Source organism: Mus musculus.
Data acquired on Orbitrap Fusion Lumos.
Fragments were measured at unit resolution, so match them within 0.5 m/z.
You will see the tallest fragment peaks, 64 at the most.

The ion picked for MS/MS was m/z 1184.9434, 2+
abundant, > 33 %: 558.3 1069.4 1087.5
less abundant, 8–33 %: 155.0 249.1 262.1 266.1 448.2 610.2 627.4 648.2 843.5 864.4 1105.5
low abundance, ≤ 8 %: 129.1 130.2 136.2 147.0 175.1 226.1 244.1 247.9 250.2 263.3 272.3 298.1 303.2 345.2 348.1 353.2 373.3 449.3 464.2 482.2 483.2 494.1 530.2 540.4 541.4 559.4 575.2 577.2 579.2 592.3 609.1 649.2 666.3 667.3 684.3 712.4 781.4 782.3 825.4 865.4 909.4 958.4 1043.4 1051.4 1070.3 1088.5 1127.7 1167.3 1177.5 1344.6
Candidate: HQSEQGNQGQES(+79.97)DSEAEGEDK (fairly confident, 85%); HQSEQGNQGQESDS(+79.97)EAEGEDK (doubtful, 10%)
Too few site-determining ions to place the modification firmly.
Modified residues: phosphorylation on S12
Calculated mass: 2367.8724 Da
Precursor mass error: -0.1 ppm
Explained intensity: 28%
Bond coverage: 13 of 20
From protein: SPARC-like protein 1 (Sparcl1, P70663)
Observed mass: 2367.872 Da
Peak annotations (best match): 448.2: y4, 266.1: b2, 262.1: y2, 249.1: b2-NH3, 610.2: b5, 648.2: y6, 864.4: y8, 129.1: y1-H2O, 577.2: y5, 781.4: b7, 147.0: y1, 592.3: b5-H2O, 353.2: b3, 244.1: y2-H2O, 909.4: b8, 449.3: y4 isotope, 464.2: b4-H2O, 482.2: b4, 667.3: b6, 1177.5: y11-H3PO4, 782.3: b7 isotope